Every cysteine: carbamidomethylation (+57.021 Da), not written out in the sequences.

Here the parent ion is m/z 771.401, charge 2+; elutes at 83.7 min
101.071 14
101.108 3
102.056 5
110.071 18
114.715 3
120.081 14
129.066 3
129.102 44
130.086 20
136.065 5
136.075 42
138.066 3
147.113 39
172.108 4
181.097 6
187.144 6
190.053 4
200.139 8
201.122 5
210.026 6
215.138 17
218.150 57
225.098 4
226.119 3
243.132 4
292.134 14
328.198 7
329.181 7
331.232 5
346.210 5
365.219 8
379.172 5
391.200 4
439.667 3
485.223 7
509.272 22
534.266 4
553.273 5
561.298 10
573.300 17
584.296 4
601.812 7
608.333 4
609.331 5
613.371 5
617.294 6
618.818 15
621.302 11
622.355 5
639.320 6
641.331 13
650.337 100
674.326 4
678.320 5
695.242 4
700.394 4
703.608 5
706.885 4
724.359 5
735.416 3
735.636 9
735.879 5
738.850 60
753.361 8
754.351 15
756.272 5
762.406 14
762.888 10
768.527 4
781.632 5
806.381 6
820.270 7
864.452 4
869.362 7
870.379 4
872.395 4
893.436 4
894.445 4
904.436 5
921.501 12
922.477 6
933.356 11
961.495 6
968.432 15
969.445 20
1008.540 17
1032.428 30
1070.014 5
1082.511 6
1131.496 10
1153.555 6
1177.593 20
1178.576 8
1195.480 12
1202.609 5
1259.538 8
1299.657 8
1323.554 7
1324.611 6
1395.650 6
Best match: EIPGHSGEIGAYIAK
Conf.: 99%
Lower-ranked matches: none found
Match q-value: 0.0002; Measured neutral mass: 1540.787 Da; Residues the ladder does not order: E8-I9, G10-Y12
Fragment annotation: 147.113 = y1, 218.150 = y2, 331.232 = y3, 622.355 = y6, 921.501 = y9, 1008.540 = y10, 573.300 = y11 2+, 1202.609 = y12, 601.812 = y12 2+, 1299.657 = y13, 650.337 = y13 2+, 706.885 = y14 2+, 243.132 = b2, 534.266 = b5, 621.302 = b6, 678.320 = b7, 129.102 = y1-H2O, 130.086 = y1-NH3, 200.139 = y2-H2O, 201.122 = y2-NH3, 641.331 = y13-H2O 2+, 102.056 = a1, 215.138 = a2, 762.888 = precursor-NH3 2+, 101.071 = int(GA-CO), 129.066 = int(GA), 225.098 = int(HS), 379.172 = int(PGHS), 101.108 = immonium K, 110.071 = immonium H, 136.075 = immonium Y

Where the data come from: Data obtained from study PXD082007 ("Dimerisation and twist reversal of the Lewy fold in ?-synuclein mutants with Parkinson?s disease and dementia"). Species of origin: Homo sapiens. Sample conditions: material: brain; extract: sarkosyl-insoluble fraction; clinical group: Parkinson's disease; method: label-free LC-MS/MS, Q Exactive Plus. The enzyme used for digestion was trypsin. Spectra were acquired by HCD fragmentation.